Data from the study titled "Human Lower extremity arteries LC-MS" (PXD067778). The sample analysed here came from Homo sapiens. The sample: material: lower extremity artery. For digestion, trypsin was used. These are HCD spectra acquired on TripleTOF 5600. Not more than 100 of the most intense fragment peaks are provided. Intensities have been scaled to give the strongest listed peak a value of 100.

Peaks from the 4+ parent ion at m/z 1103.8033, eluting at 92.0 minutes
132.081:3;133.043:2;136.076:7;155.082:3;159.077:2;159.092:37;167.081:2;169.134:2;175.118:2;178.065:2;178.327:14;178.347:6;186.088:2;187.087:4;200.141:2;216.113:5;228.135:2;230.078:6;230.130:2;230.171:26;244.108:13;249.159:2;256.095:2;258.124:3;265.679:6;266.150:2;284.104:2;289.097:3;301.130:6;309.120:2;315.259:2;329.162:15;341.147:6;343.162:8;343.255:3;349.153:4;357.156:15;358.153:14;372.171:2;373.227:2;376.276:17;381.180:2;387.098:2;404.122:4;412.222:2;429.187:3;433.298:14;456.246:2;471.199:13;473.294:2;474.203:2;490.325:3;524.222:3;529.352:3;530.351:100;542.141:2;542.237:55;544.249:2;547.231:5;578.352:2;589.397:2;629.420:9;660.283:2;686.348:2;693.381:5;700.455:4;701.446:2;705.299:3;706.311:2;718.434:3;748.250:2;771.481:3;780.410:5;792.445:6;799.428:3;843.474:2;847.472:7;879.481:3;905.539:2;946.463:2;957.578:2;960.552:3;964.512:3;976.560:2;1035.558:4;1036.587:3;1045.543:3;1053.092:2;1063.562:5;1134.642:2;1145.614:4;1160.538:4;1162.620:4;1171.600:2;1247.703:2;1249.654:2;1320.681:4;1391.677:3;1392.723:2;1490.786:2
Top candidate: (+42.01)-AGWNAYIDNLMADGTC(+57.02)QDAAIVGYK(+229.16)DSPSVWAAVPGK(+229.16)
Estimated confidence: 90%
Modified residues: acetylation on the N-terminus, carbamidomethylation on C16, a TMT 6/10/11-plex tag on K25 and a TMT 6/10/11-plex tag on K37
Monoisotopic mass: 4411.1659 Da
Precursor mass error: +4.1 ppm
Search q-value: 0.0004
Species: Homo sapiens
Neutral mass: 4411.184 Da
Order taken from the database: A1-W3, I7-L10, M11-V30, W31-A32
Assigned peaks:
- 376.28: y1
- 433.30: y2
- 530.35: y3
- 265.68: y3^2
- 629.42: y4
- 700.46: y5
- 957.58: y7
- 357.16: b3
- 471.20: b4
- 542.24: b5
- 705.30: b6
- 1160.54: b10
- 524.22: b5-H2O
- 329.16: a3
- 155.08: int PG
- 159.08: int GT
- 186.09: int NA
- 200.14: int NL-CO
- 216.11: int GW-CO
- 228.14: int NL
- 230.08: int DN
- 230.13: int WA-CO
- 244.11: int GW
- 258.12: int WA
- 289.10: int C(+57.02)Q
- 301.13: int WN
- 343.16: int IDN
- 349.15: int NAY
- 358.15: int GWN
- 404.12: int C(+57.02)QD
- 429.19: int GWNA
- 456.25: int IDNL
- 473.29: int K(+229.16)D
- 474.20: int DNLM
- 578.35: int GYK(+229.16)
- 693.38: int GYK(+229.16)D
- 133.04: Imm-C(cam)
- 136.08: Imm-Y
- 159.09: Imm-W
- 230.17: tag ion